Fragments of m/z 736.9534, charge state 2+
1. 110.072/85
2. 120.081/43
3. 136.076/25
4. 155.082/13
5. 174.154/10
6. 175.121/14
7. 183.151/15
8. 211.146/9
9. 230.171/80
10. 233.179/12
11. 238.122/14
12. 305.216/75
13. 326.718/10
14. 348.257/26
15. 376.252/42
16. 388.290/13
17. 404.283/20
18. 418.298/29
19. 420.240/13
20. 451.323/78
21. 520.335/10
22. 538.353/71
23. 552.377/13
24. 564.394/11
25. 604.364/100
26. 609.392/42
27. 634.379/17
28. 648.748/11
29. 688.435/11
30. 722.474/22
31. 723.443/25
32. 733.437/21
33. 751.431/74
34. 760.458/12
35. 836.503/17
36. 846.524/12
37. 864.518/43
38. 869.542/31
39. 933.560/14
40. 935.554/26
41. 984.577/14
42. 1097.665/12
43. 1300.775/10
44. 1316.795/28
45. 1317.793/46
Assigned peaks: {"120.08": "immonium F", "305.22": "tag ion", "348.26": "a1", "376.25": "b1", "451.32": "y1", "538.35": "y2", "604.36": "b3", "609.39": "y3", "722.47": "y4", "723.44": "a4", "751.43": "b4", "864.52": "b5", "869.54": "y5", "935.55": "b6", "984.58": "y6"}
Match: [+304.2071]-ALDFIASK[+304.2071]
Conf.: high, 99%
Mods: a TMTpro tag on the N-terminus and a TMTpro tag on K8 | Theoretical neutral mass: 1471.8896 Da | Matched intensity: 54%

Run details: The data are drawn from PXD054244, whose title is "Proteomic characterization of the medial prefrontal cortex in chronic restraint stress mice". Sampled organism(s): Mus musculus. Sample details: material: medial prefrontal cortex. Protein digestion was performed with trypsin. Data acquired on Orbitrap Fusion Lumos.